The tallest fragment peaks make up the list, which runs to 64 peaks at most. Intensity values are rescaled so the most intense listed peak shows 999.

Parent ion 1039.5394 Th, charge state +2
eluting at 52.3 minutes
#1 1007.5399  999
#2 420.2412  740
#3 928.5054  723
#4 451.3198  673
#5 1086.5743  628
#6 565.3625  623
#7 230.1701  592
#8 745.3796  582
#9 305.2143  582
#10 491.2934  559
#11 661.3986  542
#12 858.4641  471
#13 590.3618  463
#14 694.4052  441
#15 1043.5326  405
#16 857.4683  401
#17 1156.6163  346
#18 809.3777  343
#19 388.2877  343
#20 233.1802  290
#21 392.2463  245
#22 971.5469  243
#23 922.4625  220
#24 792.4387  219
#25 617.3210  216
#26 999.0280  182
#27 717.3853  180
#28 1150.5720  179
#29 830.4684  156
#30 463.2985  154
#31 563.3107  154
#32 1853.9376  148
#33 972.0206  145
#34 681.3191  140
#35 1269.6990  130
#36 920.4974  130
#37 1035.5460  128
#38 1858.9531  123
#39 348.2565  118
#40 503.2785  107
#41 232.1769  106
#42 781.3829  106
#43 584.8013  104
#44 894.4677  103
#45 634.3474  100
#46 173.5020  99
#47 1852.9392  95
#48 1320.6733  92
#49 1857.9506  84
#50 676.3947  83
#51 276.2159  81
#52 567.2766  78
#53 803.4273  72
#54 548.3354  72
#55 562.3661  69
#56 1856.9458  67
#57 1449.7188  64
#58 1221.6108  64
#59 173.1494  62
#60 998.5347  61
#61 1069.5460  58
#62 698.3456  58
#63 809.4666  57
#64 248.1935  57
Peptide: [+304.2071]-DM[+15.9949]NQILDAYENK[+304.2071]
How sure: very strong, 99%
Next best: none found
Mods: a TMTpro tag on the N-terminus, oxidation on M2 and a TMTpro tag on K12
Theoretical neutral mass: 2077.0647 Da
Backbone bonds with an ion: 11 of 11
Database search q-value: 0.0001
Neutral mass: 2077.064 Da
Order not shown by the fragments: none
Labelled peaks: 1007.5399 p-CH4SO 2+, 420.2412 b_1, 928.5054 y_5, 451.3198 y_1, 1086.5743 b_7-CH4SO, 565.3625 y_2, 745.3796 b_4-CH4SO, 305.2143 whole tag, 858.4641 b_5-CH4SO, 694.4052 y_3, 1043.5326 y_6, 857.4683 y_4, 1156.6163 y_7, 809.3777 b_4, 392.2463 a_1, 971.5469 b_6-CH4SO, 922.4625 b_5, 617.3210 b_3-CH4SO, 1150.5720 b_7, 681.3191 b_3, 1269.6990 y_8, 1035.5460 b_6, 503.2785 b_2-CH4SO, 781.3829 a_4, 894.4677 a_5, 1320.6733 b_9-CH4SO, 676.3947 y_3-H2O, 567.2766 b_2, 548.3354 y_2-NH3, 1449.7188 b_10-CH4SO, 1221.6108 b_8

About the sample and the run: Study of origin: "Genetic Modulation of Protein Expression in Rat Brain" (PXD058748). In terms of species, the sample is from Rattus norvegicus. Experimental condition: material: whole brain. The sample was digested using trypsin. Note that the data were acquired on Orbitrap Fusion with HCD fragmentation.